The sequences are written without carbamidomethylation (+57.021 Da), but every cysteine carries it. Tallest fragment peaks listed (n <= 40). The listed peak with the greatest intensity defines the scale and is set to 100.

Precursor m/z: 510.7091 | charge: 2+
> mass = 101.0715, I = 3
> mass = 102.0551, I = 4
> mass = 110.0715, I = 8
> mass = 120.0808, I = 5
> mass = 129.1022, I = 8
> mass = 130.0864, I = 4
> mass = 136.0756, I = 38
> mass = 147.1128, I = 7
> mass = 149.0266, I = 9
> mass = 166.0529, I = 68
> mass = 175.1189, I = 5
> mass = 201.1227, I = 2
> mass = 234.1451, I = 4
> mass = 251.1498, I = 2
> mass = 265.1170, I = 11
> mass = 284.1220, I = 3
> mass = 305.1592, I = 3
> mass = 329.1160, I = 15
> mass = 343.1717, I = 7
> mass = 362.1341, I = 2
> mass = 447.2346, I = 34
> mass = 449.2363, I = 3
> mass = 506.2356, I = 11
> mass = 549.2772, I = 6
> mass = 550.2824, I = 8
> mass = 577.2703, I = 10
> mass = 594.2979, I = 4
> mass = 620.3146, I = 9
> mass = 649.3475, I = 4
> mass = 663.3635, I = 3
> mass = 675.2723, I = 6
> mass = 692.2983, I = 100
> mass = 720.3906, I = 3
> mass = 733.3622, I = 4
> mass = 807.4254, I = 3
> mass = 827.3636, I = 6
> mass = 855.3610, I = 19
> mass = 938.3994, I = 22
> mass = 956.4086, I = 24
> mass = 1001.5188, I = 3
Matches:
* RGEYADYM(+15.99): 99%
Elemental formula: C43H61N11O16S
Monoisotopic mass: 1019.4018 Da
Error: +1.8 ppm
Intensity explained: 61%
Bonds covered: 5 of 7
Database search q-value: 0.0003
Marked peaks: 692.2983: b6; 166.0529: y1; 136.0756: imm. Y; 855.3610: b7; 329.1160: y2; 265.1170: y2-CH4SO; 506.2356: b4; 577.2703: b5; 343.1717: b3; 827.3636: a7; 675.2723: b6-NH3; 549.2772: a5; 102.0551: imm. E

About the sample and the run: Taxonomy: Danio rerio. Sample details: material: larval heads. Cleavage enzyme: trypsin. The peptides were measured on Q Exactive. These are deconvoluted peaks, so an ion of higher charge, the precursor included, can appear at its 1+ m/z.